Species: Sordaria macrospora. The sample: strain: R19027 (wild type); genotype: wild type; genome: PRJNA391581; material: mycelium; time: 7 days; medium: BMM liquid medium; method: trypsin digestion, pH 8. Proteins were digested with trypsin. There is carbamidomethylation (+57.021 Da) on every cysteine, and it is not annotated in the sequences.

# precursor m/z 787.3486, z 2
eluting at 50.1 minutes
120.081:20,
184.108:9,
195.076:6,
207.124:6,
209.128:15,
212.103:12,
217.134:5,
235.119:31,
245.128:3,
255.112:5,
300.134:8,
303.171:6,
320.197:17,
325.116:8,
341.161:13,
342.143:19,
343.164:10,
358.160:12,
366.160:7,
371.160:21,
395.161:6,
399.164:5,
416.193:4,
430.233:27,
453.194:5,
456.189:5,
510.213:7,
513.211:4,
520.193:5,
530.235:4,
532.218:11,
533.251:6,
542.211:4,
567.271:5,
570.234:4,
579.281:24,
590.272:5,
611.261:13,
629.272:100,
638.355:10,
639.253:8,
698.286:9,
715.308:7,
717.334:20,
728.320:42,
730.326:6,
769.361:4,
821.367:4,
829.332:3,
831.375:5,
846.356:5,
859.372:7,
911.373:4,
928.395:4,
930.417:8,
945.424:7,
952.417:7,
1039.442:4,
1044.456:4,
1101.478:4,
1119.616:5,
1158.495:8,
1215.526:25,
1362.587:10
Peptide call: NPFGGGNAMVPHMSGT
Confidence: 99%
Modifications: none; Molecular formula: C66H100N20O21S2; Monoisotopic mass: 1572.6813 Da; Bond coverage: 12 of 15; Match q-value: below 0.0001; Source protein: Formate dehydrogenase (SMACR_02657, A0A8S9A2M9); Location: 374-389; Taxon: Sordaria macrospora; Precursor neutral mass: 1572.683 Da; Residues whose order the peaks leave open: M13-T16
Peak identities:
120.081:20 "immonium F",
184.108:9 "a2",
195.076:6 "b2-NH3",
207.124:6 "internal-PH-CO",
209.128:15 "none",
212.103:12 "b2",
217.134:5 "internal-PF-CO",
235.119:31 "internal-PH",
245.128:3 "internal-PF",
255.112:5 "none",
300.134:8 "none",
303.171:6 "none",
320.197:17 "none",
325.116:8 "none",
341.161:13 "b3-H2O",
342.143:19 "b3-NH3",
343.164:10 "none",
358.160:12 "none",
366.160:7 "internal-PHM",
371.160:21 "none",
395.161:6 "y4",
399.164:5 "b4-NH3",
416.193:4 "b4",
430.233:27 "none",
453.194:5 "internal-PHMS",
456.189:5 "b5-NH3",
510.213:7 "internal-PHMSG",
513.211:4 "b6-NH3",
520.193:5 "none",
530.235:4 "b6",
532.218:11 "y5",
533.251:6 "none",
542.211:4 "none",
567.271:5 "none",
570.234:4 "none",
579.281:24 "none",
590.272:5 "b12(2+)",
611.261:13 "y6-H2O",
629.272:100 "y6",
638.355:10 "none",
639.253:8 "none",
698.286:9 "b8-NH3",
715.308:7 "b8",
717.334:20 "none",
728.320:42 "none",
730.326:6 "y15(2+)",
769.361:4 "none",
821.367:4 "none",
829.332:3 "b9-NH3",
831.375:5 "none",
846.356:5 "b9",
859.372:7 "y8",
911.373:4 "none",
928.395:4 "b10-NH3",
930.417:8 "y9",
945.424:7 "b10",
952.417:7 "none",
1039.442:4 "none",
1044.456:4 "y10",
1101.478:4 "y11",
1119.616:5 "none",
1158.495:8 "y12",
1215.526:25 "y13",
1362.587:10 "y14"